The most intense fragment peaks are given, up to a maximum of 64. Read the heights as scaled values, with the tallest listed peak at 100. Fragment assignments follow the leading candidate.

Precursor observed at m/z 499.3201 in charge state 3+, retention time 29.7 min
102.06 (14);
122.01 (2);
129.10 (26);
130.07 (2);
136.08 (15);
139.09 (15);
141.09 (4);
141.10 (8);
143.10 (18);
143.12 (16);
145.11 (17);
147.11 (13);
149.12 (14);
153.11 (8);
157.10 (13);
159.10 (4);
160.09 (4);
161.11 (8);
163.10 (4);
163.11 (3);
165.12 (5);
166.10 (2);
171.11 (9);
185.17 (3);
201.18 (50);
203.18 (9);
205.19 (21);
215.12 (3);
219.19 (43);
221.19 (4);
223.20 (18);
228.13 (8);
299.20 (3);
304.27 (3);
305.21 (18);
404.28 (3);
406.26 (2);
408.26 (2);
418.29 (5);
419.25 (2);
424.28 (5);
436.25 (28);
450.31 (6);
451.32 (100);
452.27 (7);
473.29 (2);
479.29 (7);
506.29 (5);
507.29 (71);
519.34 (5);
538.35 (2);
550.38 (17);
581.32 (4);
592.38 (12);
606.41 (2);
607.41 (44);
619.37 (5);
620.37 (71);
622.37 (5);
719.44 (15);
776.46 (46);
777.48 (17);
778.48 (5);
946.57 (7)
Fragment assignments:
y1 451.32
y2 550.38
y3 607.41
b1 436.25
b2 507.29
b3 620.37
b4 719.44
b5 776.46
b7 946.57
a1 408.26
a2 479.29
a3 592.38
internal-VG-CO 129.10
internal-GL-CO 143.12
internal-VG 157.10
internal-GL 171.11
internal-GLG 228.13
cleaved tag 305.21
Ranking:
  [iTRAQ8plex]-MALVGLGVK[iTRAQ8plex] | firm
Mods: an iTRAQ 8-plex tag on the N-terminus and an iTRAQ 8-plex tag on K9
Formula: C54[13C]14H122N16[15N]2O16S
Error: -2.2 ppm
Bonds covered: 8 of 8
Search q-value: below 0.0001
From protein: Ubiquinol-cytochrome c reductase core protein 2a (A0A3Q1FGR6)
Species: Acanthochromis polyacanthus
Precursor neutral mass: 1494.938 Da
Order not shown by the fragments: none

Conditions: The biological material was derived from Acanthochromis polyacanthus. The study examines how elevated CO2 (short-term, long-term developmental and inter-generational exposure) affects the brain proteome of 5-week-old juvenile spiny damselfish whose parents were either behaviourally sensitive or tolerant to elevated CO2. Pools of three brains per treatment and parental phenotype were labelled with iTRAQ 8-plex, giving two experiments (two family lines) each mixing four CO2 treatments for two parental phenotypes. Conditions of this sample: material: whole brain; time: juvenile, 5 weeks old; extract: protein, tryptic peptides, SCX fractionated; mixed channels: control and elevated CO2 (short-term, long-term, inter-generational) for sensitive and tolerant parental phenotypes. Protease used: trypsin. Recorded on Q Exactive HF.